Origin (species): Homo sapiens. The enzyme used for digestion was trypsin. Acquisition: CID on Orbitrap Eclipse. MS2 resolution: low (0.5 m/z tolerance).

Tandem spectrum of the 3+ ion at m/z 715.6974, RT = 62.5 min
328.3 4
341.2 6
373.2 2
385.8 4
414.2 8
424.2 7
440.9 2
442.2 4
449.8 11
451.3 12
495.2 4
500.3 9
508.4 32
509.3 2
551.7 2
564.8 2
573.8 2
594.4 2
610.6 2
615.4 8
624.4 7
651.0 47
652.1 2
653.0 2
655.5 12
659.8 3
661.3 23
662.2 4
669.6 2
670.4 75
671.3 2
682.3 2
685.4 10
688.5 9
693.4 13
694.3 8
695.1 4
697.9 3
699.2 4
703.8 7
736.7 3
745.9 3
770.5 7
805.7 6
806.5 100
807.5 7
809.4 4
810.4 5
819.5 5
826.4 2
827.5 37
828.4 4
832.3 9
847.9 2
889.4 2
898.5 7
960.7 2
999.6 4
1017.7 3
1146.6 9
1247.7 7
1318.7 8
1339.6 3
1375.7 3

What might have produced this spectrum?
- [TMTpro]-EC[Carbamidomethyl]VLPGGETAGDM[Oxidation]GK[TMTpro] (99%)

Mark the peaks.
328.3  y3^2
385.8  y4^2
414.2  y5^2
449.8  y6^2
451.3  y1
500.3  y7^2 or b7-H2O^2
508.4  y2
509.3  y2 iso1
573.8  b8^2
594.4  b2
615.4  b9-H2O^2
624.4  b9^2
651.0  b10-H2O^2
655.5  y3
659.8  b10^2
661.3  y11-H2O^2
670.4  y11^2
688.5  b11^2
693.4  b3
745.9  b12^2
770.5  y4
806.5  b4
807.5  b4 iso1
809.4  y5-H2O
819.5  b13^2
827.5  y5
828.4  y5 iso1
898.5  y6
960.7  b6
1017.7  b7
1146.6  b8
1247.7  b9
1318.7  b10
1339.6  y11
1375.7  b11

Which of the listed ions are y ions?
y1, y2, y3, y4, y5, y6 and y11.